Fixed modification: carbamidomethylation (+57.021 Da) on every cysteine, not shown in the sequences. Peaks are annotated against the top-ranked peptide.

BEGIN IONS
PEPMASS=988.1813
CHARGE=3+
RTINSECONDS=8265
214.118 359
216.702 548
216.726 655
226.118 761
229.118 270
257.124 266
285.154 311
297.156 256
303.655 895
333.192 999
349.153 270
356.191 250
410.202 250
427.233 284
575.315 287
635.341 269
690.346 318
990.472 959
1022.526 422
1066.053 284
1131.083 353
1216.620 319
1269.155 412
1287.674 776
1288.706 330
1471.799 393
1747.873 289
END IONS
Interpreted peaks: 333.192 y_2 | 575.315 y_4 | 690.346 y_5 | 1287.674 y_10 | 1471.799 y_12 | 1022.526 y_17^2 | 1066.053 y_18^2 | 356.191 b_4 | 427.233 b_5 | 635.341 y_10-H2O^2 | 410.202 b_5-NH3 | 285.154 internal AVN | 297.156 internal PQA
Peptide call: AAVNAYLESPQAFEAIKQDLIDELWK - 0.90
Formula: C136H208N32O42 | Precursor mass error: +3.3 ppm | Share of listed intensity explained: 43% | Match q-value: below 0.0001 | Measured neutral mass: 2961.522 Da | Residues the ladder does not order: A1-N4, Y6-E8, P10-E14, A15-I16, K17-I21, E23-L24, W25-K26

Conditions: The sample is from Streptococcus mutans serotype C. Bligh and Dyer protein extraction, trypsin/Lys-C digestion, nanoLC on C18 with a 260 min gradient, Q Exactive HF Orbitrap, label-free, data-dependent acquisition. Conditions of this sample: material: cytoplasmic membrane; medium: Terleckyj defined medium; genotype: wild type. Digestion protease: trypsin. Acquisition instrument: Q Exactive HF.